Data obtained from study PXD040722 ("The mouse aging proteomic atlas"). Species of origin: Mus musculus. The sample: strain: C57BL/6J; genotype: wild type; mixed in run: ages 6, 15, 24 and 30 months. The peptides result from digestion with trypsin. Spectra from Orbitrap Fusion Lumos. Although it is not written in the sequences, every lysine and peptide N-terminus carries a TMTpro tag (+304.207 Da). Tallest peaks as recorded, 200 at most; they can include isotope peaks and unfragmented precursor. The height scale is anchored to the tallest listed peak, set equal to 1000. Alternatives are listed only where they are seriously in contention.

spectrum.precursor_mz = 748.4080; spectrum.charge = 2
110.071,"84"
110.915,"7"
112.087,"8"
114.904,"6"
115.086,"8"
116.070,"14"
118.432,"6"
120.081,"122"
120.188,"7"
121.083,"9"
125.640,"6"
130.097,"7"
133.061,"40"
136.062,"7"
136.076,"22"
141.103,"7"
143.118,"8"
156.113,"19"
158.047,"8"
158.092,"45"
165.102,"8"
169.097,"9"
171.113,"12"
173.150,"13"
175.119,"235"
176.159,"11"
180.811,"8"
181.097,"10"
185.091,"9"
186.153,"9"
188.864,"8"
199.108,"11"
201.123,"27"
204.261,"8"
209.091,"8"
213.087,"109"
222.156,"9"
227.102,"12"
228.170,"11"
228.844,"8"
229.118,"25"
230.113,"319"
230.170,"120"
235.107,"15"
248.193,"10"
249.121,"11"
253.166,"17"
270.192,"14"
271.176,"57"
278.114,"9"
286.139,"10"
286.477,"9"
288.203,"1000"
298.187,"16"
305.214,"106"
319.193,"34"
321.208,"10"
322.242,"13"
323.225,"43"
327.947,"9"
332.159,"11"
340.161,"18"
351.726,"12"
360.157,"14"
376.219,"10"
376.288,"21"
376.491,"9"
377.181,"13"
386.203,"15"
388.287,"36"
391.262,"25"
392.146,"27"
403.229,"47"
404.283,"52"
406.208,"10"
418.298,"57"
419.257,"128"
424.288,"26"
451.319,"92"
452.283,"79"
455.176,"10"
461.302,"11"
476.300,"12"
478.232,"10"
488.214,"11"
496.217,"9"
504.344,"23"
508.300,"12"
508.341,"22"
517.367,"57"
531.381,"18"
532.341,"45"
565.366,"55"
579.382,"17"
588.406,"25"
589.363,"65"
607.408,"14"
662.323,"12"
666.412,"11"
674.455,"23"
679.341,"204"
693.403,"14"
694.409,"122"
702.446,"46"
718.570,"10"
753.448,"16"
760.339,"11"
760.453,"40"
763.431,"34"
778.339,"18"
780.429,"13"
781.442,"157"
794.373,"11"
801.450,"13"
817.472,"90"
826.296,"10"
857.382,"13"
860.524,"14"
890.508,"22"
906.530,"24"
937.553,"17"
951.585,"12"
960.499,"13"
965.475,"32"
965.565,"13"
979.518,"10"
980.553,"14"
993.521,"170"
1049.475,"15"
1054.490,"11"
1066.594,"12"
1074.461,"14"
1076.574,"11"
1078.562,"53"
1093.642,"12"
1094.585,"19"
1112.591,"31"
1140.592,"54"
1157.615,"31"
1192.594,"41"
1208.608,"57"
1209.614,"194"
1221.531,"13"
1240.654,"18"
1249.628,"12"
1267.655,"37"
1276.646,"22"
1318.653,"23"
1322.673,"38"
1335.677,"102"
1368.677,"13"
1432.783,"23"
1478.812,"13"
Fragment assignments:
112.087: Imm-R-NH3
120.081: Imm-F
121.083: Imm-F isotope
143.118: internal LG-CO
158.092: y1-NH3
171.113: internal LG
175.119: y1
201.123: internal ID-CO
229.118: internal ID
270.192: y2-H2O
271.176: y2-NH3
286.139: internal GID
288.203: y2
305.214: intact tag
386.203: y3-NH3
391.262: a1
392.146: internal DFE
403.229: y3
419.257: b1
504.344: a2
532.341: b2
589.363: b3
674.455: a4
679.341: y5
702.446: b4
794.373: y6
817.472: b5
1208.608: b8
Proposed sequence: NLGIDFEDIR (0.99)
Formula: C60[13C]7H107N15[15N]2O21; Calculated monoisotopic mass: 1494.8003 Da; Precursor mass error: +0.8 ppm; Intensity explained: 41%; Cleavages seen: 8 of 9; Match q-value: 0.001; From protein: Aryl hydrocarbon receptor (Ahr, P30561); Position in protein: 537-546; Organism: Mus musculus; Order taken from the database: F6-E7